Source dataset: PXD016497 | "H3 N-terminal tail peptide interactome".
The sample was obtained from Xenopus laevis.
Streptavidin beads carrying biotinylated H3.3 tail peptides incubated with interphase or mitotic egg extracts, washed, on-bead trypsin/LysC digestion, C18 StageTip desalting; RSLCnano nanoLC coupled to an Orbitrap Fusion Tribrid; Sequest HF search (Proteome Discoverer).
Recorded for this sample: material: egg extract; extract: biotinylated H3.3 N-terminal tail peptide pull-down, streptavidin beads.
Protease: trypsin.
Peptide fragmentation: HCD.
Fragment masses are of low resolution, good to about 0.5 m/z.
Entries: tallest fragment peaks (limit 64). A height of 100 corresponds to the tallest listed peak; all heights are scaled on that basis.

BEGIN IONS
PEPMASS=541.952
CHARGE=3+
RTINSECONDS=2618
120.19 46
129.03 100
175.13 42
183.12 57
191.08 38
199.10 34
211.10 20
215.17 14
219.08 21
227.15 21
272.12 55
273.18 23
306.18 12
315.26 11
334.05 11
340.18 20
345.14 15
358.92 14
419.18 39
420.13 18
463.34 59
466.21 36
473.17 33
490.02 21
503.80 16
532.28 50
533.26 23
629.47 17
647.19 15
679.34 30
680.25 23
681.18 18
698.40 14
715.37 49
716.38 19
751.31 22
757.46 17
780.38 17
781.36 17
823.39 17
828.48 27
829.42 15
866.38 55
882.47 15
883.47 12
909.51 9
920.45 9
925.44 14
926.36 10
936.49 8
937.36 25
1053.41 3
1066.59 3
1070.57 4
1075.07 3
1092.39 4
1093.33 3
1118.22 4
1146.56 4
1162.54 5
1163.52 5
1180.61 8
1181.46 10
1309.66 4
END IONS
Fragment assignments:
* 175.13 = y1 +R
* 306.18 = y2 +M
* 419.18 = y3 +L
* 532.28 = y4 +L
* 679.34 = y5 +F
* 340.18 = y5 2+
* 780.38 = y6 +T
* 909.51 = y7 +E
* 1180.61 = y10 +PSS
* 1309.66 = y11 +E
* 715.37 = b7
* 473.17 = b9 2+ +ET
* 1092.39 = b10 +F
* 1066.59 = y9-NH3
* 1162.54 = y10-H2O
* 1163.52 = y10-NH3
* 120.19 = imm F
* 533.26 = y4 iso1
* 716.38 = b7 iso1
* 1093.33 = b10 iso1
Potential peptides: {"VSKEPSSETFLLMR": 0.99}
Explained intensity: 30%
From protein: Uncharacterized protein LOC100158394 isoform X1 (gatad2a.S, A0A8J0U284)
Location: 161-174
Species: Xenopus laevis